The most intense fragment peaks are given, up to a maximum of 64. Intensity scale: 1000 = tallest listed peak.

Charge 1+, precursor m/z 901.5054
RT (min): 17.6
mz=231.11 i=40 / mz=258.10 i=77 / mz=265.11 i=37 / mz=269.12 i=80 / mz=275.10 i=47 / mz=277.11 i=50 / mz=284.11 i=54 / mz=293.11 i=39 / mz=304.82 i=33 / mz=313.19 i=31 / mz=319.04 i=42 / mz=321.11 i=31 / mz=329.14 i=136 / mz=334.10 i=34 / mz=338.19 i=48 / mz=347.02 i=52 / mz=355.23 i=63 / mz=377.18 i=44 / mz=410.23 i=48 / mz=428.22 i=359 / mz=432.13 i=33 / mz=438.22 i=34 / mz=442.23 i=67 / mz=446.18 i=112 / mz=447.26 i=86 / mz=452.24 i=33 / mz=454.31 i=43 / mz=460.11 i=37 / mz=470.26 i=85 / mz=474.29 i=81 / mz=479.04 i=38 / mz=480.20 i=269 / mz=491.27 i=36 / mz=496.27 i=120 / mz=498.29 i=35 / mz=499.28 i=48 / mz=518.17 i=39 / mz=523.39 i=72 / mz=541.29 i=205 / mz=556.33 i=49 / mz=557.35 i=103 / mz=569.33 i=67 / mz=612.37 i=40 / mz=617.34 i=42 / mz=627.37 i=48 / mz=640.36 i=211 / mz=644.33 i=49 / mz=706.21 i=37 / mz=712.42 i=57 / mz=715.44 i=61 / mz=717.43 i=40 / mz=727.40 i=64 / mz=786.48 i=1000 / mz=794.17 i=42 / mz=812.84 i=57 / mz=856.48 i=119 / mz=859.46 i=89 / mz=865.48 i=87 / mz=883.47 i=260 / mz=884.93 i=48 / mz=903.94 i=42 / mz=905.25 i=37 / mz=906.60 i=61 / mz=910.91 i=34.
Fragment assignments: {"474.29": "y4", "715.44": "y7 +AAV", "786.48": "y8 +A", "258.10": "b3 +DAA", "329.14": "b4 +A", "428.22": "b5 +V", "541.29": "b6 +L", "640.36": "b7 +V", "727.40": "b8 +S", "556.33": "y5-NH3", "627.37": "y6-NH3", "612.37": "a7", "883.47": "precursor-H2O", "313.19": "internal-AAAV", "355.23": "internal-AAVL"}
Peptide candidates:
- DAAAVLVSR (prob. 0.99)
Modified residues: none
Formula: C38H68N12O13
Calculated monoisotopic mass: 900.5029 Da
Share of listed intensity explained: 48%
Bond coverage: 8 of 8
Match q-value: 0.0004
Protein: Tubulin-specific chaperone D (TBCD, Q9BTW9)
Taxon: Homo sapiens
Neutral mass: 900.498 Da
Stretches of unproven order: none

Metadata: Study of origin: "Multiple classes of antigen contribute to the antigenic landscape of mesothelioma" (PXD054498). The sample material stems from Homo sapiens. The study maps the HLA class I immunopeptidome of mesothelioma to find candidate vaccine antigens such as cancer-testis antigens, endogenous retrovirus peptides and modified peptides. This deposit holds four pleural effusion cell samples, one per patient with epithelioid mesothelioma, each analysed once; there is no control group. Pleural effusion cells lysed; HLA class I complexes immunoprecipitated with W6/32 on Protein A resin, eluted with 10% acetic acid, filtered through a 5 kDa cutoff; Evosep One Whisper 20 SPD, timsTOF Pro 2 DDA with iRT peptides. Conditions of this sample: material: pleural effusion cells; clinical group: epithelioid malignant pleural mesothelioma; extract: HLA class I peptides (W6/32 immunoprecipitation). Measurement was carried out with no protease digestion. The instrument was Bruker Daltonics timsTOF series.